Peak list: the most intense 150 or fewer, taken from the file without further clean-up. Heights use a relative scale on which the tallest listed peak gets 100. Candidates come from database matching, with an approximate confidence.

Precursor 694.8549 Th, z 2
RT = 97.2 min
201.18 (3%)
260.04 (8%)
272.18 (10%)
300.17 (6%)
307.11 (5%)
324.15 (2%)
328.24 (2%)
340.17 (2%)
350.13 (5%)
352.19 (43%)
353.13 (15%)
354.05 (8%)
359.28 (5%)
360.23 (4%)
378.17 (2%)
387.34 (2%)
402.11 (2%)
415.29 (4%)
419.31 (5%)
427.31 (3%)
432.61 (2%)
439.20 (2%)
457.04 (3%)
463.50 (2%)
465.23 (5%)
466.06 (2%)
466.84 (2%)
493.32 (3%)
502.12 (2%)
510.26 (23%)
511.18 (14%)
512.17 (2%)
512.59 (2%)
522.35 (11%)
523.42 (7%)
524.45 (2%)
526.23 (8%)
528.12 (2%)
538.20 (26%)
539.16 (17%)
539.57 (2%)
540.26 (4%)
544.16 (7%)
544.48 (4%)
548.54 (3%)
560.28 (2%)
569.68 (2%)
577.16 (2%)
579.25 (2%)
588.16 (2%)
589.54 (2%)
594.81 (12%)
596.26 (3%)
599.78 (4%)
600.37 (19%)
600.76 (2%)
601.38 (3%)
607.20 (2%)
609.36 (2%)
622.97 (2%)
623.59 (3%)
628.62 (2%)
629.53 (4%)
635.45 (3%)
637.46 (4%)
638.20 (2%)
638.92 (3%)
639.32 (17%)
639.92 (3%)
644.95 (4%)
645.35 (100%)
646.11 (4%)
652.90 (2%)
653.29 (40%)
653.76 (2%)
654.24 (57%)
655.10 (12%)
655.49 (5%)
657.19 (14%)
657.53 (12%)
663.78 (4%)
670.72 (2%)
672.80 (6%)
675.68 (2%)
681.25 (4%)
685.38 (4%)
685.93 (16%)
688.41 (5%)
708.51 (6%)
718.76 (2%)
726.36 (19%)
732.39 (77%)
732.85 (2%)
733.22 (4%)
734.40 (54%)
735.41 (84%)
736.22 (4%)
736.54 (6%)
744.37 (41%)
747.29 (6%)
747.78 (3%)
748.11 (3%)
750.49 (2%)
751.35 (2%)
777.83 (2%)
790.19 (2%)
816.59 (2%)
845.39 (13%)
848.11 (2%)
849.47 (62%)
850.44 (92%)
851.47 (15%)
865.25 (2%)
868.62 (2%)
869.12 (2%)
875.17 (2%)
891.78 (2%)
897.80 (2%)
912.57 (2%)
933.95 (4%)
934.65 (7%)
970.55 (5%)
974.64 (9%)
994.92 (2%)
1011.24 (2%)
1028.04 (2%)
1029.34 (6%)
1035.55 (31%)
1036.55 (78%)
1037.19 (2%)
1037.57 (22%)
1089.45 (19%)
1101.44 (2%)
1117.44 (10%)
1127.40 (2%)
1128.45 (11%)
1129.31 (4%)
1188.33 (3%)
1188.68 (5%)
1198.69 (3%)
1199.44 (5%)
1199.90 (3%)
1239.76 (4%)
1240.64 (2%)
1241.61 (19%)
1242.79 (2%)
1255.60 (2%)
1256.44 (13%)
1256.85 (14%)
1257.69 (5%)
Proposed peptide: SIVDELSPEFPR (99%)
Theoretical neutral mass: 1387.6983 Da
Precursor error: -2.2 ppm
Intensity explained: 27%
Backbone bonds with an ion: 8 of 11
Measured neutral mass: 1387.695 Da
Annotated peaks:
| m/z | ion |
|---|---|
| 201.18 | b2 |
| 272.18 | y2 or a3 |
| 300.17 | b3 |
| 415.29 | b4 |
| 419.31 | y3 |
| 526.23 | b5-18 |
| 544.16 | b5 |
| 594.81 | y10^2 |
| 639.32 | b6-18 |
| 645.35 | y5 |
| 657.19 | b6 |
| 685.93 | precursor-18^2 |
| 726.36 | b7-18 |
| 732.39 | y6 |
| 744.37 | b7 |
| 845.39 | y7 |
| 970.55 | b9 |
| 974.64 | y8 |
| 1089.45 | y9 |
| 1117.44 | b10 |
| 1188.68 | y10 |

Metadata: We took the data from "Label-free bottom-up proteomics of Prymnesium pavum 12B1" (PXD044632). Derived from Prymnesium parvum. Bottom-up label-free proteomics of the haptophyte alga Prymnesium parvum strain 12B1, aimed at finding tryptic peptides that confirm expression of the putative giant PKZILLA polyketide synthase proteins. One cell pellet was digested and injected three times as technical replicates. Recorded for this sample: strain: 12B1; material: lyophilized cell pellet; extract: tryptic peptides (urea/SDS lysate). Proteins were digested with trypsin. Measured on Orbitrap Fusion (CID). Expect fragment mass errors of up to 0.5 m/z.